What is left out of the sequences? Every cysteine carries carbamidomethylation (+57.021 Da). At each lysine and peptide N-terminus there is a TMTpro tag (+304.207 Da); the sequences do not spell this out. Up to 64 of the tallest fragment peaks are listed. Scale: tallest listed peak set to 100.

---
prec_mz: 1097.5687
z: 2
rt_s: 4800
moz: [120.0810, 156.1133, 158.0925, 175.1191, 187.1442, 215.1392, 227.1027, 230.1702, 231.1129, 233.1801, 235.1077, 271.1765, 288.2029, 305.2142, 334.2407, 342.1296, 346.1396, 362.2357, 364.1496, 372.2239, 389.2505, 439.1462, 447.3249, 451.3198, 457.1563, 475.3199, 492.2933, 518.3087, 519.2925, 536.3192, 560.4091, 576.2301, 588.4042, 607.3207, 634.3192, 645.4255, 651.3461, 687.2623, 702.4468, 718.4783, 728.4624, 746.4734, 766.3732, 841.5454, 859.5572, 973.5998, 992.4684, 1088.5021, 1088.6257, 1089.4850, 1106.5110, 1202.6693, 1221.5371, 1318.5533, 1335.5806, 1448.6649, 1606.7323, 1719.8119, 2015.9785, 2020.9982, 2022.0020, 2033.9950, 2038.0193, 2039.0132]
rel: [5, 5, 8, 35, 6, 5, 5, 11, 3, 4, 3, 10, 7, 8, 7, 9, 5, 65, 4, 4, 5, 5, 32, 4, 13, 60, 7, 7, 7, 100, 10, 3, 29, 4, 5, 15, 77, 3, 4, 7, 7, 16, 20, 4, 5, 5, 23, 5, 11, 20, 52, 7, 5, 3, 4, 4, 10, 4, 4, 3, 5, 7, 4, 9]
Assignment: GLLGTLNDNPEDDFTLR
Probability correct: 0.99
Modified residues: only the fixed ones
Formula: C89[13C]7H153N23[15N]2O33
Error: -0.4 ppm
Explained intensity: 90%
Neutral mass: 2193.123 Da
Order not shown by the fragments: P10-E11
Peak annotations: y1 +R = 175.1191, y2 +L = 288.2029, y3 +T = 389.2505, y4 +F = 536.3192, y5 +D = 651.3461, y6 +D = 766.3732, y8 +PE = 992.4684, y9 +N = 1106.5110, y10 +D = 1221.5371, y11 +N = 1335.5806, y12 +L = 1448.6649, y14 +GT = 1606.7323, y15 +L = 1719.8119, b1 +G = 362.2357, b2 +L = 475.3199, b3 +L = 588.4042, b4 +G = 645.4255, b5 +T = 746.4734, b6 +L = 859.5572, b7 +N = 973.5998, b8 +D = 1088.6257, b9 +N = 1202.6693, y1-NH3 = 158.0925, y2-NH3 = 271.1765, y3-NH3 = 372.2239, y4-H2O = 518.3087, y4-NH3 = 519.2925, y5-NH3 = 634.3192, y9-H2O = 1088.5021, y9-NH3 = 1089.4850, y11-NH3 = 1318.5533, b5-H2O = 728.4624, b6-H2O = 841.5454, a1 = 334.2407, a2 = 447.3249, a3 = 560.4091, a5 = 718.4783, int TL-CO = 187.1442, int TL = 215.1392, int PE = 227.1027, int PED = 342.1296, int DFT-H2O = 346.1396, int DFT = 364.1496, int PEDD = 457.1563, Imm-F = 120.0810, whole tag = 305.2142

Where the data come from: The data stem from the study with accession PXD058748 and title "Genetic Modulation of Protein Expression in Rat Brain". Sample species: Rattus norvegicus. Sample conditions: material: whole brain. Proteins were proteolysed with trypsin. Peptides were fragmented with HCD and the spectra were recorded on Orbitrap Fusion.